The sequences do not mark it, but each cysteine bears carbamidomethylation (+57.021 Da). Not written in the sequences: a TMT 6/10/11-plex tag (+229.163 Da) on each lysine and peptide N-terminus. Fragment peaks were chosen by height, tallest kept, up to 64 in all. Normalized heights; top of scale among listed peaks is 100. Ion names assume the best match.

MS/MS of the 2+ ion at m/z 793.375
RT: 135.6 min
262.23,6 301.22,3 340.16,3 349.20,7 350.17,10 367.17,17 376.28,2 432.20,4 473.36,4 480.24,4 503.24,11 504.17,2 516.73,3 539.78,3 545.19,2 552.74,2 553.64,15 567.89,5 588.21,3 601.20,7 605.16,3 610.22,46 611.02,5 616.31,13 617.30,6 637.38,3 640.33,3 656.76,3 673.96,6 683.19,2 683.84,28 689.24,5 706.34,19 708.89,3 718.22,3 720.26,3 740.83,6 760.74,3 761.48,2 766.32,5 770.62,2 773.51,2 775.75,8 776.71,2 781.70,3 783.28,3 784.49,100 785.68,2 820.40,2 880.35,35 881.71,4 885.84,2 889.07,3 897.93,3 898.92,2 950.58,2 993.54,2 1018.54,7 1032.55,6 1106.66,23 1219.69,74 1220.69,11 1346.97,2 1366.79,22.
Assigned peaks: 784.49: precursor-H2O++, 1219.69: b8, 880.35: b5, 1106.66: b7, 1366.79: b9, 706.34: y6, 367.17: y3, 1220.69: b8 isotope, 350.17: y3-NH3, 766.32: b4, 637.38: b3, 820.40: y7
Sequences that fit:
1. FMEENPEIFNS: 99%
Molecular formula: C68[13C]4H105N14[15N]O23S; Calculated mass: 1584.7333 Da; Share of listed intensity explained: 53%; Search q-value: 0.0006; Source protein: GTP-binding protein YPTM1 (PAPYR_11336, A0ABQ8U6T4); Protein's organism: Paratrimastix pyriformis; Stretches of unproven order: F1-E3, P6-E7, N10-S11

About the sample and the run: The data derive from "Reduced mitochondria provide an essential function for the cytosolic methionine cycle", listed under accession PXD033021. In terms of species, the sample is from Paratrimastix pyriformis. The digest was prepared with trypsin. Instrument = Orbitrap Fusion; fragmentation = CID. Fragment masses are of low resolution, good to about 0.5 m/z.